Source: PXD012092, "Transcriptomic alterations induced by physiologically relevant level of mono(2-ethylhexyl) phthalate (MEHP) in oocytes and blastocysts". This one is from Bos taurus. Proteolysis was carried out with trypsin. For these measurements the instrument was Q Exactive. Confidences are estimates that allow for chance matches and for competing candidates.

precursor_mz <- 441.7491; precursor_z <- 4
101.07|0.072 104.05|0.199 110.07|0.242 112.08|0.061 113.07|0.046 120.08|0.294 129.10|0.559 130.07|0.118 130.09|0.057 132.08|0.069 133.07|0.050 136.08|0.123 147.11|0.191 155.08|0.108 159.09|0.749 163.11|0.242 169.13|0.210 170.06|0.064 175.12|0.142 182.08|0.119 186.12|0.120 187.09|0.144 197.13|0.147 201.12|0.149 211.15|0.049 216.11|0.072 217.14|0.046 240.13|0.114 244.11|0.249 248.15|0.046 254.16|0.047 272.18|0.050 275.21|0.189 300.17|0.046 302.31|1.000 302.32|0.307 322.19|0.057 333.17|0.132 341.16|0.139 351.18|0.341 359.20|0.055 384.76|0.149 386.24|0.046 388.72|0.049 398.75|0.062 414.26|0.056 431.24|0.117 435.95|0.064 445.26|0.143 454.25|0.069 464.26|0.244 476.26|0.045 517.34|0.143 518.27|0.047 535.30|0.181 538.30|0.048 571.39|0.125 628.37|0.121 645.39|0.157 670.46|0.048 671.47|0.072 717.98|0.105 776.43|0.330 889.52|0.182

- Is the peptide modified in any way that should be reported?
  No.

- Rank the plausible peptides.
  NVHLAPGWLMQLEKK
Probability: 0.99

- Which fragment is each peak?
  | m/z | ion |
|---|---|
| 101.07 | imm(Q) |
| 104.05 | imm(M) |
| 110.07 | imm(H) |
| 129.10 | y1-H2O |
| 130.09 | y1-NH3 |
| 147.11 | y1 |
| 155.08 | int PG |
| 159.09 | imm(W) |
| 186.12 | a2 |
| 216.11 | int GW-CO |
| 244.11 | int GW |
| 272.18 | int WL-CO |
| 275.21 | y2 |
| 300.17 | int WL |
| 322.19 | int HLA |
| 333.17 | b3-H2O |
| 341.16 | int PGW |
| 351.18 | b3 |
| 359.20 | y8+++ |
| 386.24 | y3-H2O |
| 388.72 | y6++ |
| 445.26 | y7++ |
| 454.25 | int PGWL |
| 464.26 | b4 |
| 517.34 | y4 |
| 518.27 | b5-NH3 |
| 535.30 | b5 |
| 538.30 | y8++ |
| 628.37 | y5-NH3 |
| 645.39 | y5 |
| 776.43 | y6 |
| 889.52 | y7 |

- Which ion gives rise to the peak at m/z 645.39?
  The ion observed at m/z 645.39 is y5. It represents the last 5 residues (QLEKK), charge 1+.

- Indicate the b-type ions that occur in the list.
  b3, b4 and b5.

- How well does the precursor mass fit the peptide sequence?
  We calculate m/z 441.7461, so the error is +6.8 ppm.

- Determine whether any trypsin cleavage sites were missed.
  The number of missed sites is 1: after K14.